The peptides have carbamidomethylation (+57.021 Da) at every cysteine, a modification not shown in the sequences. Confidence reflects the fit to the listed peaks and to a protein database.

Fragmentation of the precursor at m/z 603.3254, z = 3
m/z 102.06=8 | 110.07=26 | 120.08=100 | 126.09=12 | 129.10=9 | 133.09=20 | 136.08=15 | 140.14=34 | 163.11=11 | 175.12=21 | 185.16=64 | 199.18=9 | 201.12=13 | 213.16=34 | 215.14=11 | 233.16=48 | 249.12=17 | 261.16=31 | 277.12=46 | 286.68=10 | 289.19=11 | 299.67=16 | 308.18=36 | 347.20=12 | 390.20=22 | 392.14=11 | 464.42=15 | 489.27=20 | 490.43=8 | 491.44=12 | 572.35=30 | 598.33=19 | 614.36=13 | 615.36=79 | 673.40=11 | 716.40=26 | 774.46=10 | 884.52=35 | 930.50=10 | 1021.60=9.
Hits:
1. IVFELFEDVTPK(carb)TAR (90%)
Monoisotopic mass: 1806.9516 Da | Intensity explained: 67% | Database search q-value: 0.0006 | Species: Streptomyces coelicolor | Order not shown by the fragments: I1-V2, F3-E4, L5-E7, D8-V9, P11-K12, T13-A14
Assigned peaks:
102.06	immonium E
120.08	immonium F
175.12	y1
185.16	a2
201.12	VT internal
213.16	b2
233.16	LF-28 internal
249.12	FE-28 internal
261.16	LF internal
277.12	FE internal
299.67	y5-17^2
308.18	y5^2
347.20	y3
390.20	FEL internal
392.14	FED internal
489.27	b4
598.33	y5-17
615.36	y5
716.40	y6
930.50	y8

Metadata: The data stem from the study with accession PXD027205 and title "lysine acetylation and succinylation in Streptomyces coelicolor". The biological source of the sample is Streptomyces coelicolor. Conditions of this sample: strain: M145; material: mycelium cells; medium: TSB with 50 mM glucose; time: log phase, 2 days. Cleaved with trypsin. Spectra were recorded on Q Exactive HF-X using HCD fragmentation.